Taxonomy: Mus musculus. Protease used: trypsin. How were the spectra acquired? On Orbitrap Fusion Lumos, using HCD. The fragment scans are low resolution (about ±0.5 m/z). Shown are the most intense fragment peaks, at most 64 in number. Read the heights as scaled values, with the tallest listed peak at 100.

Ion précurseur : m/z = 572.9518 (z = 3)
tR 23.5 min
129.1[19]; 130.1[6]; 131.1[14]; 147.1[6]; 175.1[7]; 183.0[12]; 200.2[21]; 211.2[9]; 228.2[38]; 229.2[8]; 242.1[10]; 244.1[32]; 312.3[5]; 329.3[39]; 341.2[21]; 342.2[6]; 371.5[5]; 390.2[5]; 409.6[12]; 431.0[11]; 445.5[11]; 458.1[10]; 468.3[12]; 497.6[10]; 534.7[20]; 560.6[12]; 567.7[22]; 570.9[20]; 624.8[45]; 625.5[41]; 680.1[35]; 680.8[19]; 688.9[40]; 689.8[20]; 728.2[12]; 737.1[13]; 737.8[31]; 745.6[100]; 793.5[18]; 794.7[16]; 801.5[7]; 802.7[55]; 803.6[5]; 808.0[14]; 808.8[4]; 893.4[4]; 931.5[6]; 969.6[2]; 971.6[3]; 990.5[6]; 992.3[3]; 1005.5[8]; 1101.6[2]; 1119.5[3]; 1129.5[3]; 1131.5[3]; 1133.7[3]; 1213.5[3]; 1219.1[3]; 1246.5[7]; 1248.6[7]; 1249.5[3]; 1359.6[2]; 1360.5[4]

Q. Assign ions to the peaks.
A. y1-H2O 129.1 | y1 147.1 | a2 200.2 | b2-NH3 211.2 | b2 228.2 | y2 244.1 | b3 341.2 | y8 2+ 431.0 | y13 3+ 497.6 | y10 2+ 560.6 | y11 2+ 624.8 | y12 2+ 688.9 | b13 2+ 737.8 | y13 2+ 745.6 | y14-H2O 2+ 793.5 | y14 2+ 802.7 | y9 990.5 | y10 1119.5 | y11 1248.6 | y11 isotope 1249.5 | y12-NH3 1359.6

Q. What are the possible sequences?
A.
1) LNLQEEEGSTRSEPK (high, 99%)

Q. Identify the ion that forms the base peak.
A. The m/z 745.6 peak is y13 2+, meaning the last 13 residues (LQEEEGSTRSEPK), charge 2+.

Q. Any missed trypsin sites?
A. 1 altogether: after R11.